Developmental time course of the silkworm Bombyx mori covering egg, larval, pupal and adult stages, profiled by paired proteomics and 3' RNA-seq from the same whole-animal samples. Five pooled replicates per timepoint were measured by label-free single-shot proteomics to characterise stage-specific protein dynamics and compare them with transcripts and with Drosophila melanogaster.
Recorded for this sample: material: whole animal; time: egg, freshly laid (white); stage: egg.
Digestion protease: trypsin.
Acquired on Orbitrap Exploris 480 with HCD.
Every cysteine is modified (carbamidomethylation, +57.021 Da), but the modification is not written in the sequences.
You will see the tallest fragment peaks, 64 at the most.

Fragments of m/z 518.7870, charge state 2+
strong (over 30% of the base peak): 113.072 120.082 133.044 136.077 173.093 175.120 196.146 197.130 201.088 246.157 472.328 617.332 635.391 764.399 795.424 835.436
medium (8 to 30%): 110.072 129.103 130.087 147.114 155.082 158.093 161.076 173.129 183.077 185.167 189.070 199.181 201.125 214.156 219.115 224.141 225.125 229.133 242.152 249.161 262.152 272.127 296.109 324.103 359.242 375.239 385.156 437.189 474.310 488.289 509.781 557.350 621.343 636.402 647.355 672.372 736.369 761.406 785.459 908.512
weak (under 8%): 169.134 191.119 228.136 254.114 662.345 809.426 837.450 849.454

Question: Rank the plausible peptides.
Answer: QLCYLLAR
How sure: confident
Runners-up: nothing close

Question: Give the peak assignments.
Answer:
m/z 133.044: imm(C(cam))
m/z 136.077: imm(Y)
m/z 158.093: y1-NH3
m/z 175.120: y1
m/z 214.156: a2
m/z 224.141: b2-H2O
m/z 225.125: b2-NH3
m/z 229.133: y2-NH3
m/z 242.152: b2
m/z 246.157: y2
m/z 359.242: y3
m/z 385.156: b3-NH3
m/z 437.189: int(LCY)
m/z 472.328: y4
m/z 509.781: p-H2O++
m/z 635.391: y5
m/z 795.424: y6
m/z 908.512: y7

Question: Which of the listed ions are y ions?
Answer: y1, y2, y3, y4, y5, y6 and y7.